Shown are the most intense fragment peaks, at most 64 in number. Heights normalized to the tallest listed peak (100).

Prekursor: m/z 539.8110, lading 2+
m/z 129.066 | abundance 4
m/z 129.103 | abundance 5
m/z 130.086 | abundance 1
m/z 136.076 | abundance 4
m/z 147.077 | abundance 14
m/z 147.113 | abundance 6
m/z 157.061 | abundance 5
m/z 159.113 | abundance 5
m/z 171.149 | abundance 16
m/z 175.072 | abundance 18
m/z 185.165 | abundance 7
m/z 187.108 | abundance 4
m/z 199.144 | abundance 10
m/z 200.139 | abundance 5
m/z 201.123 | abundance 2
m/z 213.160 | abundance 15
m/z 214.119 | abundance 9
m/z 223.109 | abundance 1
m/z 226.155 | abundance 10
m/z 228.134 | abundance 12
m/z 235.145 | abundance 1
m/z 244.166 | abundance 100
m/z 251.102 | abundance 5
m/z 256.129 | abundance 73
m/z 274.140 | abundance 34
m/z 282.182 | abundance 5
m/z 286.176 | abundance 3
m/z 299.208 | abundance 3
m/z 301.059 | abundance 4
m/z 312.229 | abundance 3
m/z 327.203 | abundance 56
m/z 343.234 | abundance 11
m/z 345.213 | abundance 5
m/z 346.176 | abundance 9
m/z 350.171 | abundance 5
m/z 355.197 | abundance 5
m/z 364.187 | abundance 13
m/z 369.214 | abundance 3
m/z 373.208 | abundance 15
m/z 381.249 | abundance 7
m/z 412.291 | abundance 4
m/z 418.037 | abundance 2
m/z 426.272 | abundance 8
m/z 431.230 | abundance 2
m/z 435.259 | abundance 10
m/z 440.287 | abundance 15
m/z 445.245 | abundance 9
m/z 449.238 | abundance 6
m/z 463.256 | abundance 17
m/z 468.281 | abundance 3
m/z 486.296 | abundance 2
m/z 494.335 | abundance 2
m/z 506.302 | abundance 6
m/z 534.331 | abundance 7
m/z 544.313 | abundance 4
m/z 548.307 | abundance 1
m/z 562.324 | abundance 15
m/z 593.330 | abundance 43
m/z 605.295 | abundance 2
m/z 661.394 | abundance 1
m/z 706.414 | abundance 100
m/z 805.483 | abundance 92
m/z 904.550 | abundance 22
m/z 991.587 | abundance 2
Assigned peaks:
m/z 129.103: y1-H2O
m/z 130.086: y1-NH3
m/z 136.076: immonium Y
m/z 147.077: a2
m/z 147.113: y1
m/z 157.061: b2-H2O
m/z 159.113: internal-SV-CO
m/z 171.149: internal-VV-CO
m/z 175.072: b2
m/z 185.165: internal-VL-CO
m/z 187.108: internal-SV
m/z 199.144: internal-VV
m/z 201.123: internal-LS
m/z 213.160: internal-VL
m/z 223.109: internal-SY-CO
m/z 226.155: y2-H2O
m/z 244.166: y2
m/z 251.102: internal-SY
m/z 256.129: b3-H2O
m/z 274.140: b3
m/z 286.176: internal-SVV
m/z 312.229: internal-VVL
m/z 343.234: y3
m/z 345.213: a4
m/z 346.176: internal-LSY-H2O
m/z 350.171: internal-SYV
m/z 355.197: b4-H2O
m/z 364.187: internal-LSY
m/z 373.208: b4
m/z 463.256: internal-VLSY
m/z 468.281: b5-H2O
m/z 486.296: b5
m/z 506.302: y4
m/z 593.330: y5
m/z 706.414: y6
m/z 805.483: y7
m/z 904.550: y8
m/z 991.587: y9
Sequence: SSVVLSYVPK
Estimated confidence: confident, 99%
Modified residues: none
Formula: C50H83N11O15
Monoisotopic mass: 1077.6070 Da
Mass error: +0.4 ppm
Matched intensity: 78%
Backbone bonds with an ion: 9 of 9
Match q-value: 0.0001
Organism: Trichoplusia ni
Stretches of unproven order: none

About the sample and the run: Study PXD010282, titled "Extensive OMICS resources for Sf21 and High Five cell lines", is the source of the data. The study's record names Spodoptera frugiperda and Trichoplusia ni. Sample conditions: strain: High Five; material: cells; extract: tryptic peptides, high pH reversed-phase prefractionated; method: MaxQuant Andromeda peak list, HCD FTMS. The digest was prepared with trypsin. Where isotope peaks gave a fragment's charge, it was converted to its singly charged m/z.